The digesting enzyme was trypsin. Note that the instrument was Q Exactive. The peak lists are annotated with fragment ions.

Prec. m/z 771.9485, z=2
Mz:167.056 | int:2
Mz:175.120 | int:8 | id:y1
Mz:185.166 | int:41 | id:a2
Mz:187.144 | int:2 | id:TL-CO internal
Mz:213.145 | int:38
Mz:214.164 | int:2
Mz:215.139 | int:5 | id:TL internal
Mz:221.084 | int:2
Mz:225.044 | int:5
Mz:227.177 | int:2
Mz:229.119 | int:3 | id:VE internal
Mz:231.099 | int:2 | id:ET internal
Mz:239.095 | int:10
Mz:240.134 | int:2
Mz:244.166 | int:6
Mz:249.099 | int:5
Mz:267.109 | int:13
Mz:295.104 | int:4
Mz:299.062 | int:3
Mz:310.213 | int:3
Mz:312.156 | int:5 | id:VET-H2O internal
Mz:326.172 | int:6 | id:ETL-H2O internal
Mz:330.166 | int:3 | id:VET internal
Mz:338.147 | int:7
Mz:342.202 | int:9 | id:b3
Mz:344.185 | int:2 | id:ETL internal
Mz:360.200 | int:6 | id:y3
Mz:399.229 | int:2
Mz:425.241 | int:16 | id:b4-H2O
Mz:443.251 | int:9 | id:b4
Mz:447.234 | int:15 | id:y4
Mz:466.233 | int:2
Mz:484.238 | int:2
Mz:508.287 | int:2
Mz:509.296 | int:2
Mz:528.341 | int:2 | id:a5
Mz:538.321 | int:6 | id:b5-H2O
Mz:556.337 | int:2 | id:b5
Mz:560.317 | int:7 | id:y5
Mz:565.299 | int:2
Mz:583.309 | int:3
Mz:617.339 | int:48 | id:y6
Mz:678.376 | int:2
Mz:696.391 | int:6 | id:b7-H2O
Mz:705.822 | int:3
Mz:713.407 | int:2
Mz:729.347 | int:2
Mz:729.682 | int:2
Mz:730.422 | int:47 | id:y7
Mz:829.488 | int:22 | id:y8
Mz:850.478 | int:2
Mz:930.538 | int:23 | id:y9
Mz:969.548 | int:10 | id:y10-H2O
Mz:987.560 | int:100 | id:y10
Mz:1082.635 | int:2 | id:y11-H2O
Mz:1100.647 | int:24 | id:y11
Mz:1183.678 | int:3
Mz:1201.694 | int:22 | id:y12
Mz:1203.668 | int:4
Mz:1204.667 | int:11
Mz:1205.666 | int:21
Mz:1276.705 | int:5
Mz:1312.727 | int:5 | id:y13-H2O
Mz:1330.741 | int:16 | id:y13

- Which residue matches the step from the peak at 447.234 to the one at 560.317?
  gap=113.083; residue=leucine or isoleucine (L/I); residue mass=113.084

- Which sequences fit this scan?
  1) LVETLGTVLGLSGQR (99%)

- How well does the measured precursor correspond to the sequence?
  The calculated m/z comes out at 771.9461, for an error of +3.1 ppm.

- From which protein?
  MoxR, moxR protein (moxR, Q57BW2), residues 70 to 84.